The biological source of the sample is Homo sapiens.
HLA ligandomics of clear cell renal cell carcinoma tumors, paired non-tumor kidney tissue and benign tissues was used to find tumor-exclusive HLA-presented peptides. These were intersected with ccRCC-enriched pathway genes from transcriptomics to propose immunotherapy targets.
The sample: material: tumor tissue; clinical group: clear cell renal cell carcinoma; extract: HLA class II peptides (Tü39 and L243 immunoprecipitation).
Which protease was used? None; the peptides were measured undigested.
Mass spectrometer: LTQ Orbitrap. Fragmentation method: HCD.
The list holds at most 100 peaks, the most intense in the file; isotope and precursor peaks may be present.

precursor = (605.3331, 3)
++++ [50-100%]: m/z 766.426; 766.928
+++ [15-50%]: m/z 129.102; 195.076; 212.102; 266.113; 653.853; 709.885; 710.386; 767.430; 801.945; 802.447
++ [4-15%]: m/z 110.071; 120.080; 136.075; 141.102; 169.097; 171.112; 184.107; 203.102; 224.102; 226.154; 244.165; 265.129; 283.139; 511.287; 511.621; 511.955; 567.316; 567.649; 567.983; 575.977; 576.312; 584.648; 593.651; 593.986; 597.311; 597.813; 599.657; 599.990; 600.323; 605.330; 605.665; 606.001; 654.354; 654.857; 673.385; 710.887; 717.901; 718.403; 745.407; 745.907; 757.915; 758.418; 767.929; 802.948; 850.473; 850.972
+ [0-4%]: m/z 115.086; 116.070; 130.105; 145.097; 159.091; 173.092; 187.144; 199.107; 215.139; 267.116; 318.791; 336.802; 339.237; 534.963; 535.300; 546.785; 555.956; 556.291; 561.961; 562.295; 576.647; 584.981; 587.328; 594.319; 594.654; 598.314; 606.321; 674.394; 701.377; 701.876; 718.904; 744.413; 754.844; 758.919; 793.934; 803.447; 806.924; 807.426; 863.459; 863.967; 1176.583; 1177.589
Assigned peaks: 136.08 immonium Y; 141.10 internal PA-CO; 159.09 immonium W; 169.10 internal PA; 184.11 a(2); 187.14 internal IT-CO; 195.08 b(2)-NH3; 212.10 b(2); 215.14 internal IT; 226.15 internal PK; 265.13 b(3)-H2O; 266.11 b(3)-NH3; 267.12 b(3)-NH3 isotope; 283.14 b(3); 339.24 internal PKI; 511.29 y(12)(3+); 511.62 y(12)(3+) isotope; 511.96 y(12)(3+) 2nd isotope; 534.96 y(13)(3+); 535.30 y(13)(3+) isotope; 546.79 y(8)(2+); 567.32 y(14)(3+); 567.65 y(14)(3+) isotope; 567.98 y(14)(3+) 2nd isotope; 587.33 y(5); 597.31 y(9)(2+); 597.81 y(9)(2+) isotope; 598.31 y(9)(2+) 2nd isotope; 599.66 precursor-NH3(3+); 599.99 precursor-NH3(3+) isotope; 600.32 precursor-NH3(3+) 2nd isotope; 605.33 precursor(3+); 605.67 precursor(3+) isotope; 606.00 precursor(3+) 2nd isotope; 653.85 y(10)(2+); 654.35 y(10)(2+) isotope; 654.86 y(10)(2+) 2nd isotope; 717.90 y(11)(2+); 718.40 y(11)(2+) isotope; 718.90 y(11)(2+) 2nd isotope; 757.92 y(12)-NH3(2+); 758.42 y(12)-NH3(2+) isotope; 758.92 y(12)-NH3(2+) 2nd isotope; 766.43 y(12)(2+); 766.93 y(12)(2+) isotope; 767.43 y(12)(2+) 2nd isotope; 767.93 y(12)(2+) 3rd isotope; 801.95 y(13)(2+); 802.45 y(13)(2+) isotope; 802.95 y(13)(2+) 2nd isotope; 803.45 y(13)(2+) 3rd isotope; 850.47 y(14)(2+); 850.97 y(14)(2+) isotope; 1176.58 y(9)-NH3; 1177.59 y(9)-NH3 isotope
Leading candidate: NPAPKITWYRNGQRL (very high)
Modifications: none
Chemical formula: C82H128N26O21
Calculated mass: 1812.9747 Da
Mass error: +1.5 ppm
Explained intensity: 72%
Cleavages seen: 8 of 14
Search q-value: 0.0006
Residues the ladder does not order: W8-R10, N11-L15